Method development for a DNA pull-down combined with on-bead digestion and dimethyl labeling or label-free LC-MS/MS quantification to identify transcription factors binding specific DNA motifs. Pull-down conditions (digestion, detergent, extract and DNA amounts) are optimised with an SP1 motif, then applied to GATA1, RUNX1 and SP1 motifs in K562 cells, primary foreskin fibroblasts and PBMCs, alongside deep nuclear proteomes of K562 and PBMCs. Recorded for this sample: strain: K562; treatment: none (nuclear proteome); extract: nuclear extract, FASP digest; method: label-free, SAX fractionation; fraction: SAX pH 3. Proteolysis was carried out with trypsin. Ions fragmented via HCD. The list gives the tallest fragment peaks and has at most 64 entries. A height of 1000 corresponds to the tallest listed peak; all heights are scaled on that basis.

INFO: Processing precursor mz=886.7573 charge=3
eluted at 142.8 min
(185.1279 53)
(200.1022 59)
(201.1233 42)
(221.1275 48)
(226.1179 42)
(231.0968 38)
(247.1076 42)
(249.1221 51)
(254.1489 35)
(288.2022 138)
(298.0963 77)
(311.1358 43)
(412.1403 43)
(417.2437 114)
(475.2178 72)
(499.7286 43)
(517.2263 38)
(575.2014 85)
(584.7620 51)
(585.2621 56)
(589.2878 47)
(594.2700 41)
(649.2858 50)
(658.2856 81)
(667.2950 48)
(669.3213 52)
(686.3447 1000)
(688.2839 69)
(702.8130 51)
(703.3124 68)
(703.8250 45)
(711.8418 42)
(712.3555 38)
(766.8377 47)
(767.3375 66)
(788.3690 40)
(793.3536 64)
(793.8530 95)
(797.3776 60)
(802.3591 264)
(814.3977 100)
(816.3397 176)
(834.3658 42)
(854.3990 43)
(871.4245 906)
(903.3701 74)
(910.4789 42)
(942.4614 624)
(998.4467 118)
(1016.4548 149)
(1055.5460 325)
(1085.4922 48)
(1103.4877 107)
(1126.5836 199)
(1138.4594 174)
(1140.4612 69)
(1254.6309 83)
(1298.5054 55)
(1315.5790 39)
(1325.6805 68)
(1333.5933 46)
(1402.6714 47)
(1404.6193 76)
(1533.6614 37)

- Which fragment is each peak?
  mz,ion
288.2022,y2 +IR
417.2437,y3 +E
589.2878,y5 +GD
686.3447,y6 +P
814.3977,y7 +Q
871.4245,y8 +G
942.4614,y9 +A
1055.5460,y10 +L
1126.5836,y11 +A
1254.6309,y12 +Q
1325.6805,y13 +A
298.0963,b2 +C[Carbamidomethyl]H
412.1403,b3 +N
575.2014,b4 +Y
688.2839,b5 +L
816.3397,b6 +Q
903.3701,b7 +S
1016.4548,b8 +L
1103.4877,b9 +S
1333.5933,b11 +TE
667.2950,b11^2+
1404.6193,b12 +A
702.8130,b12^2+
766.8377,b13^2+ +Q
802.3591,b14^2+ +A
669.3213,y6-NH3
797.3776,y7-NH3
854.3990,y8-NH3
998.4467,b8-H2O
499.7286,b8-H2O^2+
1085.4922,b9-H2O
1315.5790,b11-H2O
658.2856,b11-H2O^2+
793.3536,b14-H2O^2+
793.8530,b14-NH3^2+
185.1279,internal-AL
200.1022,internal-AQ
201.1233,internal-SL
226.1179,internal-QP
231.0968,internal-TE
703.3124,b12^2+ isotope
767.3375,b13^2+ isotope

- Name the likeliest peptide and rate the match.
  C[Carbamidomethyl]HNYLQSLSTEAQALAGQPGDEIR, near certain, 99%

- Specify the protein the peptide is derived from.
  Zinc finger protein Eos (IKZF4, Q9H2S9), residues 270 to 293.

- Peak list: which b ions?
  b2, b3, b4, b5, b6, b7, b8, b9, b11, b12, b13 and b14.

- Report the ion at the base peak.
  The ion y6 accounts for m/z 686.3447: the last 6 residues (PGDEIR), charge 1+.